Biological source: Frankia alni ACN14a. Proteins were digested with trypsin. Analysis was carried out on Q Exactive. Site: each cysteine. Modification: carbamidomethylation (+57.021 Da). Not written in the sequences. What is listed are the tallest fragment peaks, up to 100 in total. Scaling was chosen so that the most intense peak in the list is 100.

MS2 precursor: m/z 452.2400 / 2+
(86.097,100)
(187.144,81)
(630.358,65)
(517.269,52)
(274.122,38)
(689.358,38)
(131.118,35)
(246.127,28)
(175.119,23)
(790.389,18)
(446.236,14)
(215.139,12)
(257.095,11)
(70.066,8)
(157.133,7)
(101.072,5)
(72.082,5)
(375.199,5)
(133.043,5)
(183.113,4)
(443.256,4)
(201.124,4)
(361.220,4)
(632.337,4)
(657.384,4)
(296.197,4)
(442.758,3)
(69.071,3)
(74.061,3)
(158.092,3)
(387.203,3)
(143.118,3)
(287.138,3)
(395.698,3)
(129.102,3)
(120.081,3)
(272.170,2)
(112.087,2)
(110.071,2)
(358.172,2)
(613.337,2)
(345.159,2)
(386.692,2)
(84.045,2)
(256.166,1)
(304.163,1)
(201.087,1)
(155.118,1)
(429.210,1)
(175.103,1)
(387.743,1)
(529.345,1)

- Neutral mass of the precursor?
  902.465 Da, where the mass equals 2 times (m/z − 1.00728).

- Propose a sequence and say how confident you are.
  ICIAAAER (secure)

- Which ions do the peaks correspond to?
  immonium E-H2O at 84.045 | immonium L/I at 86.097 | immonium R-NH3 at 112.087 | immonium C(cam) at 133.043 | y1-NH3 at 158.092 | y1 at 175.119 | internal AE at 201.087 | a2 at 246.127 | internal IAA at 256.166 | b2 at 274.122 | y2-NH3 at 287.138 | y2 at 304.163 | internal CIA at 345.159 | y3-NH3 at 358.172 | y3 at 375.199 | y7-H2O^2+ at 386.692 | b3 at 387.203 | y7^2+ at 395.698 | y4-NH3 at 429.210 | y4 at 446.236 | y5 at 517.269 | y6-NH3 at 613.337 | y6 at 630.358 | y7 at 790.389

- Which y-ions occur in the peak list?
  y1, y2, y3, y4, y5, y6 and y7.

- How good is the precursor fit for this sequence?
  +1.2 ppm, based on a calculated m/z of 452.2395.

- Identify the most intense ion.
  m/z 86.097: immonium L/I, the immonium ion of leucine or isoleucine.